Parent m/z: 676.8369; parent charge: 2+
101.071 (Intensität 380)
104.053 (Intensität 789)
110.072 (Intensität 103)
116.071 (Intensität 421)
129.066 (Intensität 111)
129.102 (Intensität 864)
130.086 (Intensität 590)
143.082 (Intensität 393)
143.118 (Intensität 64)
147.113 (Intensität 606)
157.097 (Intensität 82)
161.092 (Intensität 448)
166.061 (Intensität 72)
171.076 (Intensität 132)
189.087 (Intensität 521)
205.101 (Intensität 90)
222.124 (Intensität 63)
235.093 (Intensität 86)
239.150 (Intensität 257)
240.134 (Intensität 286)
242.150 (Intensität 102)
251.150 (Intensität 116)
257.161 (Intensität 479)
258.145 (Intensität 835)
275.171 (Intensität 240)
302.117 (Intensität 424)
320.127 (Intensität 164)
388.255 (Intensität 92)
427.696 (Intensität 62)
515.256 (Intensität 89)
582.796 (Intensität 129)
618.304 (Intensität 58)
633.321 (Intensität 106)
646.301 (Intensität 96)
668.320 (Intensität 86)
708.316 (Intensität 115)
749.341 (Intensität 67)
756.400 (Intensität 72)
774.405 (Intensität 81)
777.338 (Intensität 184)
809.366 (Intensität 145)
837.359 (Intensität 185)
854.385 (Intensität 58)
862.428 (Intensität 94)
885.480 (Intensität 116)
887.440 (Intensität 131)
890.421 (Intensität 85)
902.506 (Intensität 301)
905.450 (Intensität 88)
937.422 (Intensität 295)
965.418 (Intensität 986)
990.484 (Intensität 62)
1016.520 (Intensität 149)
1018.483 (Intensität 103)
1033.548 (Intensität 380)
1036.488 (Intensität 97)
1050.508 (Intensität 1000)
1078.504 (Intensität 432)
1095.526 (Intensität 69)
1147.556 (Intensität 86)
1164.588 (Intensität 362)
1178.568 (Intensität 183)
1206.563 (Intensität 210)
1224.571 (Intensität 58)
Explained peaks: a9 (1050.51) | b8 (965.42) | y1-H2O (129.10) | y2-NH3 (258.15) | imm(M) (104.05) | y1 (147.11) | y1-NH3 (130.09) | b2 (189.09) | y2-H2O (257.16) | a2 (161.09) | b9 (1078.50) | b3-H2O (302.12) | imm(Q) (101.07) | y8 (1033.55) | y9 (1164.59) | y7 (902.51) | a8 (937.42) | y2 (275.17) | b10 (1206.56) | b7 (837.36) | a10 (1178.57) | b3 (320.13) | y8-NH3 (1016.52) | a7 (809.37) | b2-H2O (171.08) | y9^2+ (582.80) | y7-NH3 (885.48) | b6 (708.32) | y10^2+ (633.32) | internal-QI (242.15) | y3 (388.26) | internal-TREQ (515.26) | y9-NH3 (1147.56) | prec-NH3^2+ (668.32)
Ranking:
  STMMTREQIQK	0.99
Mods: none; Calculated mass: 1351.6588 Da; Precursor mass error: +0.3 ppm; Explained intensity: 77%; Organism: Mus musculus; Neutral mass: 1351.659 Da; Stretches of unproven order: T5-R6

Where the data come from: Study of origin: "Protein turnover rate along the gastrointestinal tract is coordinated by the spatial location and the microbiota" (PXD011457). Organism of origin: Mus musculus. Experimental condition: treatment: germ-free. Digestion enzyme: trypsin. For these spectra the fragmentation method was HCD.